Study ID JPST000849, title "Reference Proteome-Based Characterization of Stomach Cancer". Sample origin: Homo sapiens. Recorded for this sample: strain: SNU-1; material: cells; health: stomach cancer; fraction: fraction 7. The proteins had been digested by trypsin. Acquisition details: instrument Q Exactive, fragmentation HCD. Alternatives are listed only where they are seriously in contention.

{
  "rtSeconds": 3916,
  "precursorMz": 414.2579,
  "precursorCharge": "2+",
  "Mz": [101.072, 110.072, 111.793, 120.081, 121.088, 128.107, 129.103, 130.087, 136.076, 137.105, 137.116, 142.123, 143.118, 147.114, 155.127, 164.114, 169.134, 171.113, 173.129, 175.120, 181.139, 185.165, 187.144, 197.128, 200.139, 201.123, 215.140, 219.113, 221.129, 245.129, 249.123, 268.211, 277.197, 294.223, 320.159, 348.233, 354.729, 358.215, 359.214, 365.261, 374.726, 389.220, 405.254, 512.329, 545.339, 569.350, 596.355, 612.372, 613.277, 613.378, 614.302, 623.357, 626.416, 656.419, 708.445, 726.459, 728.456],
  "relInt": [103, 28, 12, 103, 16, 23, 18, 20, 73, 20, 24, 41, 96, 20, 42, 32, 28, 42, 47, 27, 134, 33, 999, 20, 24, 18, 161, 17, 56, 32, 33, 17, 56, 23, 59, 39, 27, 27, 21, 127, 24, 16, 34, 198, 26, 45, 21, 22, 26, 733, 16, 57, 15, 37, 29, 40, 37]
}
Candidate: TLTFALR(+6) (very strong)
Elemental formula: C32[13C]6H64N10O10 | Theoretical neutral mass: 826.5008 Da | Precursor error: +0.5 ppm | Protein match: m7GpppX diphosphatase (DCPS, Q96C86) | Residues: 316-322 | Protein's organism: Homo sapiens
Fragment matches: 120.081 [imm. F], 164.114 [y1-17], 181.139 [y1], 187.144 [a2], 197.128 [b2-18], 215.140 [b2], 219.113 [internal FA], 221.129 [internal TF-28], 249.123 [internal TF], 277.197 [y2-17], 294.223 [y2], 320.159 [internal TFA], 348.233 [y3-17], 354.729 [y6-18^2+], 365.261 [y3], 405.254 [p-18^2+], 512.329 [y4], 596.355 [y5-17], 613.378 [y5], 708.445 [y6-18], 726.459 [y6]